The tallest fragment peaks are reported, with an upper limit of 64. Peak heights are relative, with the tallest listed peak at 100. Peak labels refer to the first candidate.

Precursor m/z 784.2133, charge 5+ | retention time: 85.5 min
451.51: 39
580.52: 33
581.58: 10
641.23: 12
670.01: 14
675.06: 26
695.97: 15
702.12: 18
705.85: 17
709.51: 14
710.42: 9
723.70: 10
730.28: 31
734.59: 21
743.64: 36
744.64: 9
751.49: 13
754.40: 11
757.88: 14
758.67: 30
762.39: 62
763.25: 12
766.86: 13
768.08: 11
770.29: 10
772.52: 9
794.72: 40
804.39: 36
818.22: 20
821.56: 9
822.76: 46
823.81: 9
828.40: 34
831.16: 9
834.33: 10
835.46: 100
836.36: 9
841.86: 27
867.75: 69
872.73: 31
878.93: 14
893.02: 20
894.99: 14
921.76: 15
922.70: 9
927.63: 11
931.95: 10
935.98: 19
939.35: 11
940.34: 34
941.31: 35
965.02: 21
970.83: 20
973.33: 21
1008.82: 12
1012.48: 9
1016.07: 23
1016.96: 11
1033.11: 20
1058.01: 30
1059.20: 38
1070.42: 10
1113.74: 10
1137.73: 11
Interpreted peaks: {"y1": 451.51, "y2": 580.52, "b3": 709.51, "y3": 743.64, "y3 iso1": 744.64, "y14+++": 804.39, "b4": 822.76, "b4 iso1": 823.81, "y4": 872.73, "b5": 1008.82, "y11++": 1012.48, "b20+++": 1059.20, "b6": 1137.73}
Plausible peptides:
- (tmtpro)-EFQLWEEQLHSYPHK(tmtpro)DQLQEYEK(tmtpro), confident, 99%
Mods: a TMTpro tag on the N-terminus, a TMTpro tag on K15 and a TMTpro tag on K23; Molecular formula: C161[13C]21H269N37[15N]6O52; Error: +1.2 ppm; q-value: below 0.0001; Organism: Homo sapiens; Precursor neutral mass: 3916.030 Da; Residues the ladder does not order: E1-Q3, E7-L9, H10-Y12, P13-Q19

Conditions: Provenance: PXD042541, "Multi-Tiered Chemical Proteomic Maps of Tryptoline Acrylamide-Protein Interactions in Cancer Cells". The sample is from Homo sapiens. Human cancer cells treated with alkynylated stereoprobes; labelled proteins enriched and analysed by multiplexed chemoproteomic LC-MS/MS on Orbitrap Fusion/Eclipse. Recorded for this sample: strain: Ramos; material: cells. Proteins were digested with trypsin. The experiment used CID for fragmentation. Fragment masses are of low resolution, good to about 0.5 m/z.